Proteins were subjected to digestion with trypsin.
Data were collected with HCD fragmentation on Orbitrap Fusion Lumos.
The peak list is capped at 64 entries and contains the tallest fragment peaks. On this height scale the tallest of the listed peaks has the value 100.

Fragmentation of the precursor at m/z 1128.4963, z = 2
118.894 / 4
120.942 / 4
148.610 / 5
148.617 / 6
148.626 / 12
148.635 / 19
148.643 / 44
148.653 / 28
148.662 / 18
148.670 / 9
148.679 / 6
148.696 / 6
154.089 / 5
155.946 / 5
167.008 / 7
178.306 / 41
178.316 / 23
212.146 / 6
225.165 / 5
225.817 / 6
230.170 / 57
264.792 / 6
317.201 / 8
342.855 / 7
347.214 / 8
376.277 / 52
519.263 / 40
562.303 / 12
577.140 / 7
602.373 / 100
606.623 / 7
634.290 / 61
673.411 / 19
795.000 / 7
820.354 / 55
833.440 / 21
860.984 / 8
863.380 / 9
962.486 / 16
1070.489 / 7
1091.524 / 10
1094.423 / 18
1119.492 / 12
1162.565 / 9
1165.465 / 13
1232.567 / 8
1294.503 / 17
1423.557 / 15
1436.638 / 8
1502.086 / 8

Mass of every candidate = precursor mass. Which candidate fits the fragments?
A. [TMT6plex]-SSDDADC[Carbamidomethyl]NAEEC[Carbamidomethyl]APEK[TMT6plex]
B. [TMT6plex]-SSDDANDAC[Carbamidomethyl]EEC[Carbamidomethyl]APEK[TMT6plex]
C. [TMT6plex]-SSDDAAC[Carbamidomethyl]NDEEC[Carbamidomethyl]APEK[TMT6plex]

A; [TMT6plex]-SSDDADC[Carbamidomethyl]NAEEC[Carbamidomethyl]APEK[TMT6plex].

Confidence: 0.99
Assigned peaks:
* 376.277 = y1
* 602.373 = y3
* 673.411 = y4
* 833.440 = y5
* 962.486 = y6
* 1091.524 = y7
* 1162.565 = y8
* 1436.638 = y10
* 317.201 = b1
* 519.263 = b3
* 634.290 = b4
* 820.354 = b6
* 1094.423 = b8
* 1165.465 = b9
* 1294.503 = b10
* 1423.557 = b11
* 1119.492 = precursor-H2O^2
* 230.170 = cleaved tag